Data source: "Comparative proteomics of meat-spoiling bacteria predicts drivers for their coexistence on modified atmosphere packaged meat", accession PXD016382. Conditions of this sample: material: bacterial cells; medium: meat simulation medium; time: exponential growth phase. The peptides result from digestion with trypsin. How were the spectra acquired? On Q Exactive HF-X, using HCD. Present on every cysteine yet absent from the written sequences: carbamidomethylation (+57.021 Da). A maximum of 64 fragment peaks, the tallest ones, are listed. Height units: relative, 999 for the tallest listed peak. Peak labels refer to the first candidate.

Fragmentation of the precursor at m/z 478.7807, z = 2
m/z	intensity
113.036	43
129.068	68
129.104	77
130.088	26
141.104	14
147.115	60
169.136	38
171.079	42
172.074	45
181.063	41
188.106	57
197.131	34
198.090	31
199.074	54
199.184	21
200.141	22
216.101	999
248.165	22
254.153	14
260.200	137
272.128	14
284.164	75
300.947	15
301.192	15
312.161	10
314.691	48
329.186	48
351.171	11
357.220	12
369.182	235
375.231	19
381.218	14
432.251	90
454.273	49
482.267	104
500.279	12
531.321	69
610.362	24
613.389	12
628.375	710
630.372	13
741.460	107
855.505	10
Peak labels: 129.104 [y1-H2O+], 130.088 [y1-NH3+], 147.115 [y1+], 169.136 [internal PV-CO], 188.106 [a2+], 197.131 [internal PV], 198.090 [b2-H2O+], 199.074 [b2-NH3+], 216.101 [b2+], 254.153 [internal PVG], 260.200 [y2+], 272.128 [internal VGD], 301.192 [a3+], 312.161 [b3-NH3+], 314.691 [y6++], 329.186 [b3+], 357.220 [y3-H2O+], 369.182 [internal PVGD], 375.231 [y3+], 432.251 [y4+], 482.267 [internal PVGDI], 531.321 [y5+], 610.362 [y6-H2O+], 628.375 [y6+], 741.460 [y7+], 855.505 [y8+]
Rank 1: TNIPVGDIK, almost certain, 99%
PTMs: none; Calculated mass: 955.5338 Da; Mass error: +13.6 ppm; Matched intensity: 85%